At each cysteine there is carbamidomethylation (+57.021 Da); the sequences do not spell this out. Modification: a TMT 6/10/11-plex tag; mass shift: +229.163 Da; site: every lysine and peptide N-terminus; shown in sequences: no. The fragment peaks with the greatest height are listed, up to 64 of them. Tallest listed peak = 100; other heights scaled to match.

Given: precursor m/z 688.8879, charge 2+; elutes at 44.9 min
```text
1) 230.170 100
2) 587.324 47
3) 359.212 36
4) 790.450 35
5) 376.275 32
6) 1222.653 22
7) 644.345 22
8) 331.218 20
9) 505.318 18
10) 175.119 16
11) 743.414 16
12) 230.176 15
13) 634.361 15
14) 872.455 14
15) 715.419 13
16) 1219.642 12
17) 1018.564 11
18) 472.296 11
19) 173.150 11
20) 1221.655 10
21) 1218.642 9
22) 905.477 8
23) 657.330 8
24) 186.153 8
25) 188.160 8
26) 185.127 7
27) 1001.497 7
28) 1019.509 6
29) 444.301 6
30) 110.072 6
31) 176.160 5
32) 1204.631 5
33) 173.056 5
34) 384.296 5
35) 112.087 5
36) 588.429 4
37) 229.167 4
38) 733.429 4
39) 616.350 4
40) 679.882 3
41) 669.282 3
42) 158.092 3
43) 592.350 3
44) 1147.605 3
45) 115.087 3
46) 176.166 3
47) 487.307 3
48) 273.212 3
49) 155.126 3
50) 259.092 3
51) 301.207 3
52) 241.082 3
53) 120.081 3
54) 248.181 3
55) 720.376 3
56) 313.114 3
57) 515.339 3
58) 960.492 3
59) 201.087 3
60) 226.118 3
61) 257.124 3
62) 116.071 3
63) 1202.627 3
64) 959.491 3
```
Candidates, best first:
1. ELDGVEEK, probability 99%
Calculated mass: 1375.7601 Da | Precursor mass error: +0.9 ppm | Explained intensity: 66% | Cleavages seen: 7 of 7 | From protein: Unconventional myosin-XIX (MYO19, Q96H55) | Location: 831-838
Ion assignments:
int. DG: 173.056
cleaved tag: 230.170
int. EE-H2O: 241.082
int. EE: 259.092
a1: 331.218
b1: 359.212
y1: 376.275
a2: 444.301
b2: 472.296
y2-H2O: 487.307
y2: 505.318
b3: 587.324
y3-H2O: 616.350
y3: 634.361
b4: 644.345
precursor-H2O++: 679.882
y4-H2O: 715.419
y4: 733.429
b5: 743.414
y5: 790.450
b6: 872.455
y6: 905.477
b7: 1001.497
y7: 1018.564

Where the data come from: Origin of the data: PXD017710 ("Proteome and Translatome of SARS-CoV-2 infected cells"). The sample analysed here came from Homo sapiens. Sample details: run type: fraction series; material: cells; fraction: 1. The protein sample was treated with trypsin for digestion. Fragment spectra were generated by HCD and measured on Q Exactive HF.